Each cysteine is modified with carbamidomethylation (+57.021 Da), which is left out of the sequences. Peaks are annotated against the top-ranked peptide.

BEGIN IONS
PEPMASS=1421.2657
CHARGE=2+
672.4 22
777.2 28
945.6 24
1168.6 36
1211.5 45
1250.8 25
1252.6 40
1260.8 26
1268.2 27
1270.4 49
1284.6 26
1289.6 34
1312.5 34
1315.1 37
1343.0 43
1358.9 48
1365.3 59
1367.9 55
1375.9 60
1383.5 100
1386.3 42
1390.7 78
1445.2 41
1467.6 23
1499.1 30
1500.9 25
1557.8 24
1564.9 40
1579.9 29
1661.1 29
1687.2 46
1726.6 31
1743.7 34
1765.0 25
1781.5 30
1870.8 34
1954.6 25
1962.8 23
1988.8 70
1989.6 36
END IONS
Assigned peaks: y19 at 1988.8, y24(2+) at 1250.8, a16 at 1579.9, a18 at 1765.0
Candidate sequences:
  DLLLLDVAPLSLGVGMQGDM[+15.9949]FGIVVPR (very weak)
  DLLLLDVAPLSLGVGM[+15.9949]QGDMFGIVVPR (very weak)
Same sequence; the site is what is uncertain.
Precursor neutral mass: 2840.517 Da

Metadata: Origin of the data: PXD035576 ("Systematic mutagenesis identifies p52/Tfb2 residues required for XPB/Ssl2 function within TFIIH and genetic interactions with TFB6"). Source organism: Saccharomyces cerevisiae. Recorded for this sample: material: Rad3-protein A immunoprecipitate (TFIIH) from whole-cell extract; medium: CSM minus leucine; extract: IgG pull-down, TEV elution, trypsin digest. For digestion, trypsin was used. Instrument: Orbitrap Eclipse. Fragment masses are of low resolution, good to about 0.5 m/z.